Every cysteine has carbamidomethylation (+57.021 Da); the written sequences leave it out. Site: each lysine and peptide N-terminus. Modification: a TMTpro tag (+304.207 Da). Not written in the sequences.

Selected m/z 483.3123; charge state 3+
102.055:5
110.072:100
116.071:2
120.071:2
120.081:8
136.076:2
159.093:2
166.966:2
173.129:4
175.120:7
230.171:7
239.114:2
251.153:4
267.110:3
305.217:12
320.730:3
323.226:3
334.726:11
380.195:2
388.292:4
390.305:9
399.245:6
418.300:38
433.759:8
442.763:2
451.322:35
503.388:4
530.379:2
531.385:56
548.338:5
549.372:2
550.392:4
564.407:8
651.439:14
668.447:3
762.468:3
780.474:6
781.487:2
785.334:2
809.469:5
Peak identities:
m/z 451.322: y1
m/z 564.407: y2
m/z 651.439: y3
m/z 418.300: b1
m/z 531.385: b2
m/z 668.447: b3
m/z 334.726: b3 2+
m/z 399.245: b4 2+
m/z 442.763: b5 2+
m/z 762.468: y4-H2O
m/z 433.759: b5-H2O 2+
m/z 390.305: a1
m/z 503.388: a2
m/z 239.114: int HE-CO
m/z 251.153: int LH
m/z 267.110: int HE
m/z 380.195: int LHE
m/z 102.055: Imm-E
m/z 110.072: Imm-H
m/z 305.217: whole tag
Call: ILHESIK
P(correct): 0.99
Chemical formula: C54[13C]14H116N12[15N]4O17
Calculated monoisotopic mass: 1446.9055 Da
Precursor mass error: +6.6 ppm
Explained intensity: 81%
Bond coverage: 6 of 6
Measured neutral mass: 1446.915 Da
Residues whose order the peaks leave open: none

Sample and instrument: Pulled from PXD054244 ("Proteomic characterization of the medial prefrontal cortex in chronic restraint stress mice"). Sample organism: Mus musculus. Conditions of this sample: material: medial prefrontal cortex. The protease used was trypsin. The experiment used Orbitrap Fusion Lumos as its mass spectrometer.